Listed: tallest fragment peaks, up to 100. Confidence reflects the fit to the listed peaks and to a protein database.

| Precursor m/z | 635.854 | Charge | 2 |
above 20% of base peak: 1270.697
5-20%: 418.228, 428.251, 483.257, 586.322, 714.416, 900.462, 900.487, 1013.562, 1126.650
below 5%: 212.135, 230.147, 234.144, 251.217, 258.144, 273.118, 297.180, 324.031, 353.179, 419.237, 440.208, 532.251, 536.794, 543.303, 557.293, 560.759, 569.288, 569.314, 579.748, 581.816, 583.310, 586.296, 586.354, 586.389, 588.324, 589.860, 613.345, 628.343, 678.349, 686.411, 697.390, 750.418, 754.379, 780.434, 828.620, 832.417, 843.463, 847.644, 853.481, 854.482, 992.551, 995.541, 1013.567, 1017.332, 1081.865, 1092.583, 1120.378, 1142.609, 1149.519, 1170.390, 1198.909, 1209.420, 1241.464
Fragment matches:
* 230.15 = a2
* 234.14 = y2
* 258.14 = b2
* 418.23 = y4
* 428.25 = b4
* 557.29 = b5
* 569.29 = y6-NH3
* 586.32 = y6
* 697.39 = y7-NH3
* 714.42 = y7
* 843.46 = y8
* 853.48 = b8
* 900.49 = y9
* 995.54 = y10-H2O
* 1013.56 = y10
* 1126.65 = y11
* 1270.70 = p
Ranking:
* (cam)-SLIGEKPAPSSK [85%]
Explained intensity: 64%
Bonds covered: 8 of 11
From protein: Thioredoxin (CCNA_00109, A0A0H3C5Z7)
Precursor neutral mass: 1269.693 Da
Residues whose order the peaks leave open: P7-A8, P9-S10, S11-K12

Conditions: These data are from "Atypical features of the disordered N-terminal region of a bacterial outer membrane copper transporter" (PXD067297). Organism of origin: Caulobacter vibrioides NA1000. The digesting enzyme was trypsin. The peptides were measured on timsTOF Pro.